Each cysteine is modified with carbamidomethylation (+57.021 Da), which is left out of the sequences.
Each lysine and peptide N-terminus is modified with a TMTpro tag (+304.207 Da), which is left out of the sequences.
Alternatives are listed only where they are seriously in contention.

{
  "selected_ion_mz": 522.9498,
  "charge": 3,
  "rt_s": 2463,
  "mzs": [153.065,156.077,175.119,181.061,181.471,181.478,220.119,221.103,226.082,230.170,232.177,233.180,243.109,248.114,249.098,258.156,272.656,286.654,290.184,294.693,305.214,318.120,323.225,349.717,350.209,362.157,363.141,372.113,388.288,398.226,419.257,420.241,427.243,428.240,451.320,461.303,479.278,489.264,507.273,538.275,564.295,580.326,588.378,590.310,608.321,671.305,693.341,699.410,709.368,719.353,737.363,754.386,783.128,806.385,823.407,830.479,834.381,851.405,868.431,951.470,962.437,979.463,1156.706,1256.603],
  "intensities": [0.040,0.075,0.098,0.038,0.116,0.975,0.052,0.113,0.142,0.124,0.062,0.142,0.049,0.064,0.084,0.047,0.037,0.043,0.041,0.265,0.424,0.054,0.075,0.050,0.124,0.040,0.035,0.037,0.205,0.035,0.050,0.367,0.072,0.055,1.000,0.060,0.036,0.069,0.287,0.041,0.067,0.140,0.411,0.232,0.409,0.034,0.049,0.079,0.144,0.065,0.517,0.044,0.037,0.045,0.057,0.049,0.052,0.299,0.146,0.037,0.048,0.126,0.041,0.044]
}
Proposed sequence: DSTENQHK
Certainty: secure, 99%
Bonds covered: 7 of 7
What each peak is: 243.11 = internal NQ; 294.69 = y2++; 305.21 = tag ion; 350.21 = y3-NH3++; 420.24 = b1; 451.32 = y1; 479.28 = a2; 489.26 = b2-H2O; 507.27 = b2; 580.33 = a3; 588.38 = y2; 590.31 = b3-H2O; 608.32 = b3; 699.41 = y3-NH3; 709.37 = a4; 719.35 = b4-H2O; 737.36 = b4; 823.41 = a5; 830.48 = y4; 834.38 = b5-NH3; 851.41 = b5; 951.47 = a6; 962.44 = b6-NH3; 979.46 = b6

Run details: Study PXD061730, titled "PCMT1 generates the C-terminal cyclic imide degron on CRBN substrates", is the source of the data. The study's record names Homo sapiens and Mus musculus. Proteolysis was carried out with trypsin. Instrument and fragmentation method: Orbitrap Eclipse, HCD.